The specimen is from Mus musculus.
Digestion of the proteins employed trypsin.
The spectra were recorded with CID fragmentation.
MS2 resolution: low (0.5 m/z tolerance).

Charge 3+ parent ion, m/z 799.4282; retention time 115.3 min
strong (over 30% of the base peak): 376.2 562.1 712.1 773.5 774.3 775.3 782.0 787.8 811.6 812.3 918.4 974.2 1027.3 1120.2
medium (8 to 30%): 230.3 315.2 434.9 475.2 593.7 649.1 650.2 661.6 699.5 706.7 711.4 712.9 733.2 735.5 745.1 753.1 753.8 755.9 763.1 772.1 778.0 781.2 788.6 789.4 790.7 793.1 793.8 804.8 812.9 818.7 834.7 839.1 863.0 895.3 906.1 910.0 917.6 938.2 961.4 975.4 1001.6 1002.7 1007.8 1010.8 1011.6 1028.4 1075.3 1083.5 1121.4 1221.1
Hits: {"(tmt)-ISVGSDADLVIWDPDSVK(tmt) and a sodium ion in place of a proton (+21.982 Da), position not fixed by the fragments": "possible, 40%"}
Observed mass: 2395.263 Da
Fragment matches:
315.2: a1
376.2: y1
475.2: y2
562.1: y3
593.7: b10^2
650.2: b11^2
699.5: y4
712.1: y10^2
804.8: y12^2
906.1: y14^2
918.4: b15^2
961.4: b16^2
974.2: b8
975.4: b8 13C
1010.8: b17^2
1027.3: y17^2